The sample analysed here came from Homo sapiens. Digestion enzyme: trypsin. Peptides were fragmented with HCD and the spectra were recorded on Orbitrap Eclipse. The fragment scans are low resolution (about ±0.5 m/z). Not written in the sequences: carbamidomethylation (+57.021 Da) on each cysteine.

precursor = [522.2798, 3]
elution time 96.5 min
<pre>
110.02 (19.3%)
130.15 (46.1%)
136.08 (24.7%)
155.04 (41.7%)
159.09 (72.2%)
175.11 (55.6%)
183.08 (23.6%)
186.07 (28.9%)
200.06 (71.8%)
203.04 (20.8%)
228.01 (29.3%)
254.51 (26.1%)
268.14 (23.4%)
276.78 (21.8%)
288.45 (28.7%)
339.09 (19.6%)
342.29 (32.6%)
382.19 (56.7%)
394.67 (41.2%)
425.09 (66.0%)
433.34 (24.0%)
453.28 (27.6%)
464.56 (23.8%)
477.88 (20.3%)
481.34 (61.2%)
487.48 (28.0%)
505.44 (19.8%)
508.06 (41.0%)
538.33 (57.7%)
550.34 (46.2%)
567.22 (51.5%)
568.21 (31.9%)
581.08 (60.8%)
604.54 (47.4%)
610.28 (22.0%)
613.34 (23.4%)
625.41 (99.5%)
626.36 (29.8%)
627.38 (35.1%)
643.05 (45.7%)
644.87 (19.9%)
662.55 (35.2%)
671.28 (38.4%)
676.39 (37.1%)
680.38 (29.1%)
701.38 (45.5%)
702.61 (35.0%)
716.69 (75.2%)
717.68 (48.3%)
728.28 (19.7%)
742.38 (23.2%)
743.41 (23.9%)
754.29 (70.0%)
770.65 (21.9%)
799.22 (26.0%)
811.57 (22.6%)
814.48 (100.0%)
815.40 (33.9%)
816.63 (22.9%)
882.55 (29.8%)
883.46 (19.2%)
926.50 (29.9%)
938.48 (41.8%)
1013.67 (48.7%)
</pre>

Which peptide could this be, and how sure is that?
PGINVASDWSIHLR
Confidence: high

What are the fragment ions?
110.02 [immonium H], 155.04 [b2], 159.09 [immonium W], 175.11 [y1], 268.14 [b3], 276.78 [b6++], 382.19 [b4], 433.34 [y11+++], 453.28 [a5], 481.34 [b5], 505.44 [b10-H2O++], 538.33 [y4], 625.41 [y5], 626.36 [y5 M+1], 754.29 [b8], 811.57 [y6], 926.50 [y7]

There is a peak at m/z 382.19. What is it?
Peak m/z 382.19 -> b4: the first 4 residues (PGIN), charge 1+.

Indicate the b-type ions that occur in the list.
b2, b3, b4, b5, b6 and b8.

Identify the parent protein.
Neutral alpha-glucosidase AB (GANAB, Q14697), residues 931 to 944.